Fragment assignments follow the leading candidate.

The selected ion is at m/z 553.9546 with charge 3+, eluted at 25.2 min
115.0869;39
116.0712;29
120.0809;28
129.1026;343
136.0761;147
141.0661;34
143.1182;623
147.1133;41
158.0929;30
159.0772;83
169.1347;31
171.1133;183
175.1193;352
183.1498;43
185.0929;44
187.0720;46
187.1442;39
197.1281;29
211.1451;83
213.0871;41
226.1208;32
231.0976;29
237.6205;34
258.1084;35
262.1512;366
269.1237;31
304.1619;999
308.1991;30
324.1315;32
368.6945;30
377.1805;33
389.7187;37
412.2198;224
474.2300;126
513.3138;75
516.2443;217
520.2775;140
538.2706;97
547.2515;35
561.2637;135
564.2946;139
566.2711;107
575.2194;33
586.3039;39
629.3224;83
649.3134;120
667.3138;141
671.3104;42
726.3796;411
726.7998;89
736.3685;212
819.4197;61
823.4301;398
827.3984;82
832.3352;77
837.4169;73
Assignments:
175.1193	y1 +R
304.1619	y2 +E
516.2443	y4 +PD
629.3224	y5 +L
726.3796	y6 +P
823.4301	y7 +P
412.2198	y7 2+
171.1133	b2 +AV
736.3685	b8
368.6945	b8 2+
837.4169	b9 +T
158.0929	y1-NH3
819.4197	b9-H2O
564.2946	b12-NH3 2+
143.1182	a2
159.0772	internal GE-CO
183.1498	internal PL-CO
185.0929	internal PD-CO
187.0720	internal GE
211.1451	internal PL
213.0871	internal PD
308.1991	internal PPL
324.1315	internal GEH
520.2775	internal PPLPD
Call: AVGGKGEHTPPLPDER
Assignment confidence: near certain
Explained intensity: 64%
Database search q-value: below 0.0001
Measured neutral mass: 1658.842 Da
Order not shown by the fragments: A1-V2, G3-H8, P13-D14

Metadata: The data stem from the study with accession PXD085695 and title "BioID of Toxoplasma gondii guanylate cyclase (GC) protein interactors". Sampled organism(s): Toxoplasma gondii RH. Sample conditions: strain: RH; material: tachyzoites (purified from human foreskin fibroblasts); treatment: biotin 160 µM; time: 18 h; medium: D10 medium on human foreskin fibroblasts; extract: streptavidin pull-down of biotinylated proteins, on-bead trypsin digest. Protein digestion was performed with trypsin. Measurements were performed with Q Exactive as the instrument.